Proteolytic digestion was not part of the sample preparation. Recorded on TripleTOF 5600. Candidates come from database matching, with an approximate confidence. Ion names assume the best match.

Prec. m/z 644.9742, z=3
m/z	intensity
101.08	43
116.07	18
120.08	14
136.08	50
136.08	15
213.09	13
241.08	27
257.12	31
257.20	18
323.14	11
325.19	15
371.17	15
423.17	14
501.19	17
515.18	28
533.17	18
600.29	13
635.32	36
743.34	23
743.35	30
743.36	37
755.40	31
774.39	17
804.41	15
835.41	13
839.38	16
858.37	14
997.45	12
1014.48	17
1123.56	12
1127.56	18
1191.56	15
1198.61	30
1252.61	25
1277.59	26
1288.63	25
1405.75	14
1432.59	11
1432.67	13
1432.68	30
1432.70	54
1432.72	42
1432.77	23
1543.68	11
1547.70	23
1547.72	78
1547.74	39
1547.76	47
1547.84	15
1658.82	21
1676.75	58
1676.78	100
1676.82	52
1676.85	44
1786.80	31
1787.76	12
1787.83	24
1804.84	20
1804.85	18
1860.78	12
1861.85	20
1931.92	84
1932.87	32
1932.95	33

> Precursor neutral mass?
By the relation M = (m/z − 1.00728) × 3, M is 1931.901 Da.

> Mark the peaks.
120.08	Imm-F
136.08	Imm-Y
257.12	b3
501.19	b5
635.32	y11 2+
743.35	y6
858.37	y7
997.45	y8-NH3
1014.48	y8
1127.56	y9
1198.61	y10
1252.61	y11-NH3
1432.70	y12
1547.72	y13
1676.78	y14
1786.80	y15-H2O
1787.83	y15-H2O isotope
1804.84	y15
1861.85	y16
1932.87	prec

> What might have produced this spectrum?
AGQEDYAAIRDNYFRSG
Posterior probability: 0.99
Not ruled out: none close

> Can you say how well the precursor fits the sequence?
Since the calculated m/z is 644.9660, the error works out to +12.7 ppm.

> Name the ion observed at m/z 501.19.
Assignment for m/z 501.19: b5, i.e. the first 5 residues (AGQED), charge 1+.

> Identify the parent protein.
Ras-related protein Ral-A (RALA, P11233), residues 70 to 86 (shared; other genes: 1).

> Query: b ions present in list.
b3 and b5.